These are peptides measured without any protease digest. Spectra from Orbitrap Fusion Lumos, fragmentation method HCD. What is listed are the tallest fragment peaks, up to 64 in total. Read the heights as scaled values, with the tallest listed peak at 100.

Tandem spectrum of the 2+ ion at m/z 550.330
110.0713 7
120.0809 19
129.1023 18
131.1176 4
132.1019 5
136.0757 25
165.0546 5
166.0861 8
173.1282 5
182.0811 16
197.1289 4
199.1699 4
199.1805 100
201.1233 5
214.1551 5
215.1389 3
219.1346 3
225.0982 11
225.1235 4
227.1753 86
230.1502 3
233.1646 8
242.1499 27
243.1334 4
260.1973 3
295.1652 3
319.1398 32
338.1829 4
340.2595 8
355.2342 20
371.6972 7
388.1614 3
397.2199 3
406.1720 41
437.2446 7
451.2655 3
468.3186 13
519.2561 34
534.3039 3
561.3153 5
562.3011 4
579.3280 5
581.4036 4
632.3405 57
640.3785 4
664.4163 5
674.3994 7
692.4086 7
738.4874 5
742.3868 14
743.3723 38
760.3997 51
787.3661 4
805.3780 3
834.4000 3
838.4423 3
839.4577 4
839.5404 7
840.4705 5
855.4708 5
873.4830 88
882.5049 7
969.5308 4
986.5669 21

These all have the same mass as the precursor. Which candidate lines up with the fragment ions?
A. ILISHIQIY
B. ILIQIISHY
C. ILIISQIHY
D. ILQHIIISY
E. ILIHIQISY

Candidate B. b and y ions matched to peaks: 8 for A, 13 for B, 8 for C, 6 for D and 7 for E.

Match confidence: 99%
Assignments:
110.0713 → H immonium
136.0757 → Y immonium
173.1282 → internal IS-CO
182.0811 → y1
199.1805 → a2
201.1233 → internal IS
214.1551 → internal IQ-CO
225.0982 → internal SH
227.1753 → b2
242.1499 → internal IQ
319.1398 → y2
338.1829 → internal ISH
340.2595 → b3
355.2342 → internal LIQ
371.6972 → y6-H2O^2+
388.1614 → y3-H2O
406.1720 → y3
437.2446 → y7^2+
451.2655 → internal IISH
468.3186 → b4
519.2561 → y4
581.4036 → b5
632.3405 → y5
742.3868 → y6-H2O
743.3723 → y6-NH3
760.3997 → y6
855.4708 → y7-H2O
873.4830 → y7
986.5669 → y8